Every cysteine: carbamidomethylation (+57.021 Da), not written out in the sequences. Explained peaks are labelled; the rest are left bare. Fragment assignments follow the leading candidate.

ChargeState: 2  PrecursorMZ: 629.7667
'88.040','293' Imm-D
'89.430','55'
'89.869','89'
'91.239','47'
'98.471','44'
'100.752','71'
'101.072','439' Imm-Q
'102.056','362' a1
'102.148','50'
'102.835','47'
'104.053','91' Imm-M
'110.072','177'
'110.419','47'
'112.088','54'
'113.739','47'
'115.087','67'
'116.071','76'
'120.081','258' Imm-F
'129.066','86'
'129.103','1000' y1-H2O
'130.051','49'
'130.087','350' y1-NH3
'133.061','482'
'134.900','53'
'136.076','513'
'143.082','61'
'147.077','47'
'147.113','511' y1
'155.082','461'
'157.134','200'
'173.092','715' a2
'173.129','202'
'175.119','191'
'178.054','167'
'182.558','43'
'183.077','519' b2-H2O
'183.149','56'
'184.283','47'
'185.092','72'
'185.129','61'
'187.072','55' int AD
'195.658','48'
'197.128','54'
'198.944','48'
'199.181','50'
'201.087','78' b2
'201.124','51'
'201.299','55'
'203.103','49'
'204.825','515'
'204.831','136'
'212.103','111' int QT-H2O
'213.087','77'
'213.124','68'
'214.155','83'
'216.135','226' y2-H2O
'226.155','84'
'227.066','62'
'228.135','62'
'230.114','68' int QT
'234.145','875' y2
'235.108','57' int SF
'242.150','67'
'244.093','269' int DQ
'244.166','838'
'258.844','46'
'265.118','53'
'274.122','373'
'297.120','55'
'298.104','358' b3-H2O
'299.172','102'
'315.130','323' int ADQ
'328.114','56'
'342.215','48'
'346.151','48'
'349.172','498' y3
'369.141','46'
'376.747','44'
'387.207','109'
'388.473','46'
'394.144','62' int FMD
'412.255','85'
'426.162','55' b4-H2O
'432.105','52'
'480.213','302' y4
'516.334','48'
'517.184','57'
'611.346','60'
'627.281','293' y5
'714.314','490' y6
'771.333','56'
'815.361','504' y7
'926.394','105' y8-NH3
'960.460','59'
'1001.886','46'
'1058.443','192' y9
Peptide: EADQTSFMDSK (secure, 99%)
Mods: none
Elemental formula: C51H79N13O22S
Calculated monoisotopic mass: 1257.5183 Da
Share of listed intensity explained: 56%
Backbone bonds with an ion: 8 of 10
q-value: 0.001
Neutral mass: 1257.519 Da
Order taken from the database: E1-A2, D3-Q4

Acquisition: The protease here was trypsin. Source instrument: Q Exactive.